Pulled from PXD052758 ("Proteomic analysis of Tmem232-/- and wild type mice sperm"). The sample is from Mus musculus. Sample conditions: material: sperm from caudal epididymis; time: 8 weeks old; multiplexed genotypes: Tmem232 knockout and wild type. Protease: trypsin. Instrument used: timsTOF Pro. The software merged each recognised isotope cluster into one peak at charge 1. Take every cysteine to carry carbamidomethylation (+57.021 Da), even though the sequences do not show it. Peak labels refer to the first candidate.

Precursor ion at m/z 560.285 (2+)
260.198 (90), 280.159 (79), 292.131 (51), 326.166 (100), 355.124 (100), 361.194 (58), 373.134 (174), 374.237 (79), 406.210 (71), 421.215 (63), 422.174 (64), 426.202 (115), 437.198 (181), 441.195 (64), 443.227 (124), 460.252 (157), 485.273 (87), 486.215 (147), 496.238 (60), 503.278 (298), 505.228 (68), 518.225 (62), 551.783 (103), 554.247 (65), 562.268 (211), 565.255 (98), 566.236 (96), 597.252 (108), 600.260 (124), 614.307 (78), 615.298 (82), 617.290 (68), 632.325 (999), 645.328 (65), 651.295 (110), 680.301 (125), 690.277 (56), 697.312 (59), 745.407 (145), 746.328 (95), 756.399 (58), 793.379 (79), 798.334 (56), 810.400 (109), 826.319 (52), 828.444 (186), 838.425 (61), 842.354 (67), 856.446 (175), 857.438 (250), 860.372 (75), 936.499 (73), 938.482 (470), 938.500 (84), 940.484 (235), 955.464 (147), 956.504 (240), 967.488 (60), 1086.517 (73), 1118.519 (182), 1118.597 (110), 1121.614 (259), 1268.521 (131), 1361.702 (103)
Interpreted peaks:
260.198	y2 +IK
374.237	y3 +N
503.278	y4 +E
632.325	y5 +E
745.407	y6 +I
828.444	y7 +T[-18.0106]
956.504	y8 +Q
292.131	b2 +YQ
617.290	b5 +T[-18.0106]IE
746.328	b6 +E
860.372	b7 +N
485.273	y4-H2O
614.307	y5-H2O
615.298	y5-NH3
406.210	y7-NH3 2+
938.500	y8-H2O
600.260	b5-NH3
842.354	b7-H2O
955.464	b8-H2O
551.783	p-NH3 2+
355.124	internal-EEN-H2O
373.134	internal-EEN
486.215	internal-IEEN
Possible sequences:
  YQT[-18.0106]IEENIK - 0.90
Formula: C50H78N12O17; Intensity explained: 43%; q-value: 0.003; From protein: Integral membrane protein 2B (Itm2b, O89051); Residues: 112-120